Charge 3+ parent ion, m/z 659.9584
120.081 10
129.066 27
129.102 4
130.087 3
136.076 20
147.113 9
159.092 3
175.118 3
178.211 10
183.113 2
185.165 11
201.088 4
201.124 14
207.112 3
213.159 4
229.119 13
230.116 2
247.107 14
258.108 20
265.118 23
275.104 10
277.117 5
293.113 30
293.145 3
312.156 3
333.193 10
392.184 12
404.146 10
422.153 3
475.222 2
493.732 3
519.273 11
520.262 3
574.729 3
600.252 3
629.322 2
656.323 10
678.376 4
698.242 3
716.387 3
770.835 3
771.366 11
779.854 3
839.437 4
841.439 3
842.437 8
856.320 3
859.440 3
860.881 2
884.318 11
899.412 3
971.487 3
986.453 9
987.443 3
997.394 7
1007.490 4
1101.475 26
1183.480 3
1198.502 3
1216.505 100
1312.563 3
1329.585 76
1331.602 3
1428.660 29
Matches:
  GAEYEVIDDSQDHWWK (almost certain, 99%)
Modifications: none
Precursor mass error: -0.4 ppm
Intensity explained: 78%
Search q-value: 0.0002
Residues the ladder does not order: G1-A2, Y4-E5
What each peak is:
120.081 10 unassigned
129.066 27 b2
129.102 4 y1-H2O
130.087 3 y1-NH3
136.076 20 imm. Y
147.113 9 y1
159.092 3 imm. W
175.118 3 unassigned
178.211 10 unassigned
183.113 2 unassigned
185.165 11 internal-VI-CO
201.088 4 internal-AE
201.124 14 internal-EV-CO
207.112 3 unassigned
213.159 4 internal-VI
229.119 13 internal-EV
230.116 2 a3
247.107 14 unassigned
258.108 20 b3
265.118 23 internal-EY-CO
275.104 10 internal-EY-H2O
277.117 5 unassigned
293.113 30 internal-EY
293.145 3 unassigned
312.156 3 unassigned
333.193 10 y2
392.184 12 internal-YEV
404.146 10 unassigned
422.153 3 unassigned
475.222 2 unassigned
493.732 3 y7++
519.273 11 y3
520.262 3 unassigned
574.729 3 unassigned
600.252 3 y9-NH3++
629.322 2 unassigned
656.323 10 y4
678.376 4 unassigned
698.242 3 unassigned
716.387 3 unassigned
770.835 3 y12-NH3++
771.366 11 y5
779.854 3 unassigned
839.437 4 unassigned
841.439 3 unassigned
842.437 8 unassigned
856.320 3 unassigned
859.440 3 unassigned
860.881 2 y13++
884.318 11 unassigned
899.412 3 y6
971.487 3 unassigned
986.453 9 y7
987.443 3 unassigned
997.394 7 unassigned
1007.490 4 unassigned
1101.475 26 y8
1183.480 3 unassigned
1198.502 3 y9-H2O
1216.505 100 y9
1312.563 3 y10-NH3
1329.585 76 y10
1331.602 3 unassigned
1428.660 29 y11

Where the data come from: Species in the dataset: Spodoptera frugiperda and Trichoplusia ni. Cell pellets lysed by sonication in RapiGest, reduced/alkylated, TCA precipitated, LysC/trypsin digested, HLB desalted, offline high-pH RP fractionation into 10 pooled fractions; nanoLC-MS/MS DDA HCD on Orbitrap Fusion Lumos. Recorded for this sample: strain: High Five; material: cells; extract: tryptic peptides, high pH reversed-phase prefractionated; method: MaxQuant Andromeda peak list, HCD FTMS. The proteins had been digested by trypsin. Where isotope peaks gave a fragment's charge, it was converted to its singly charged m/z.